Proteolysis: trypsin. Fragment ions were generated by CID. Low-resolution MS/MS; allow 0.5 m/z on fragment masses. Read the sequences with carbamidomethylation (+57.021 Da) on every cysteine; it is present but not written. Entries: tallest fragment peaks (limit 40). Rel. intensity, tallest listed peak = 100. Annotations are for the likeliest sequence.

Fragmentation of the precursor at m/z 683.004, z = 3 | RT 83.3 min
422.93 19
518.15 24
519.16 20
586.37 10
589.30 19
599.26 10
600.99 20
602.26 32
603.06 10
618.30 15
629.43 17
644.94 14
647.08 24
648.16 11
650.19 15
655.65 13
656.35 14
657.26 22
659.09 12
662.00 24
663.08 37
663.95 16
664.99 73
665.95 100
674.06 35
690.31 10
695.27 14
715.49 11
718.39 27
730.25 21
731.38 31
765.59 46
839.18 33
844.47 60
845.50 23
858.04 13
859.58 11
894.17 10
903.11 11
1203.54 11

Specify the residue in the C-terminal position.
Lysine (K).

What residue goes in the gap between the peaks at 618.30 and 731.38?
The spacing comes out at 113.08. That corresponds to leucine or isoleucine (L/I), residue mass 113.08.

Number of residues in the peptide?
18 residues long.

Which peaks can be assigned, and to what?
y5 (618.30), y6 +I (731.38), y7 +I (844.47), y7 2+ (422.93), y10 2+ +NNV (586.37), y13 2+ +ESA (730.25), y14 2+ +A (765.59), y15 2+ +F (839.18), y16 2+ +Q (903.11), b4 (518.15), b5 +A (589.30), b6 +E (718.39), b11 (1203.54), b11 2+ (602.26), b12 2+ +I (659.09), b13 2+ +I (715.49), y12-H2O 2+ (656.35), a6 (690.31), b16 2+ or y16-H2O 2+ (894.17), y7 isotope (845.50)

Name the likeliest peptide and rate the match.
[+42.0106]-AEQFAESANNVIIEEVNK
Match probability: 99%

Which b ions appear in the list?
b4, b5, b6, b11, b12 and b13.

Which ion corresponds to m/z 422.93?
m/z 422.93 is y7 2+: the last 7 residues (IIEEVNK), charge 2+.

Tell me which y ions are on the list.
y5, y6, y7, y10, y13, y14, y15 and y16.